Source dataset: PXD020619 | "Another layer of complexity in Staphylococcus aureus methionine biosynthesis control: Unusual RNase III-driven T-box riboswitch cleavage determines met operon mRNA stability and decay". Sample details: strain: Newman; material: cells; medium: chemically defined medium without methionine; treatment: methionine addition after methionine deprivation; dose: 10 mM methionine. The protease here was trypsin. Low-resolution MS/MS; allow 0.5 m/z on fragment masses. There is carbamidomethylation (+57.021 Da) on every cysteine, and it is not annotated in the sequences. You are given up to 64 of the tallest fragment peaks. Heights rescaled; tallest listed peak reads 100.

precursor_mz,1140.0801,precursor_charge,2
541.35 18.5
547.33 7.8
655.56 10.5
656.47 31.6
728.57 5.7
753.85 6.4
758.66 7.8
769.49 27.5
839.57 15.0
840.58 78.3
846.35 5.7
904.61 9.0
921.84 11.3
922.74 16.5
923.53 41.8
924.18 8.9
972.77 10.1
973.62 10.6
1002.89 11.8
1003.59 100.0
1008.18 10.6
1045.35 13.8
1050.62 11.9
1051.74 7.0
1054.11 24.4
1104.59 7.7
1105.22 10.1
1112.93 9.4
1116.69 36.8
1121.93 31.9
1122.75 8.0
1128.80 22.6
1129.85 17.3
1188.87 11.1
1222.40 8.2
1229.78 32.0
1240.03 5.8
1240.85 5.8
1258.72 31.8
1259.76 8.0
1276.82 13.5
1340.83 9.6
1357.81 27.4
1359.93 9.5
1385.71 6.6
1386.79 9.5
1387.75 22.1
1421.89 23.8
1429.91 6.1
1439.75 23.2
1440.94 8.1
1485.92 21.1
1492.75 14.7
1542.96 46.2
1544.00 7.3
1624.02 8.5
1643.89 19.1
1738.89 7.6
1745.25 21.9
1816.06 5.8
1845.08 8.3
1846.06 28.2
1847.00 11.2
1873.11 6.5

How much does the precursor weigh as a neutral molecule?
Neutral mass: 2278.146 Da; formula: (m/z − 1.00728) × 2.

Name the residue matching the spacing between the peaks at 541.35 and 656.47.
That is a gap of 115.12, so it matches aspartate (D) (residue mass 115.03).

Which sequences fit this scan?
TAYAGATTGQQLLYALDEQVR(+10.01) - confident

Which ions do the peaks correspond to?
[(541.35, "y4"), (656.47, "y5"), (769.49, "y6"), (840.58, "y7"), (904.61, "b10-H2O"), (972.77, "y18++"), (1003.59, "y8"), (1045.35, "y19-H2O++"), (1050.62, "b11"), (1051.74, "b11 M+1"), (1054.11, "y19++"), (1116.69, "y9"), (1229.78, "y10"), (1258.72, "b13-H2O"), (1276.82, "b13"), (1340.83, "y11-NH3"), (1357.81, "y11"), (1421.89, "b14-H2O"), (1439.75, "b14"), (1440.94, "b14 M+1"), (1485.92, "y12"), (1492.75, "b15-H2O"), (1542.96, "y13"), (1544.00, "y13 M+1"), (1624.02, "b16"), (1643.89, "y14"), (1738.89, "b17"), (1816.06, "y16"), (1873.11, "y17")]

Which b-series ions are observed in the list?
b11, b13, b14, b16 and b17.

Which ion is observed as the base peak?
The peak at m/z 1003.59 belongs to y8, i.e. the last 8 residues (YALDEQVR), charge 1+.

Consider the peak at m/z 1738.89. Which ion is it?
The signal at m/z 1738.89 is annotated b17: the first 17 residues (TAYAGATTGQQLLYALD), charge 1+.

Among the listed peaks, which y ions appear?
y4, y5, y6, y7, y8, y9, y10, y11, y12, y13, y14, y16, y17, y18 and y19.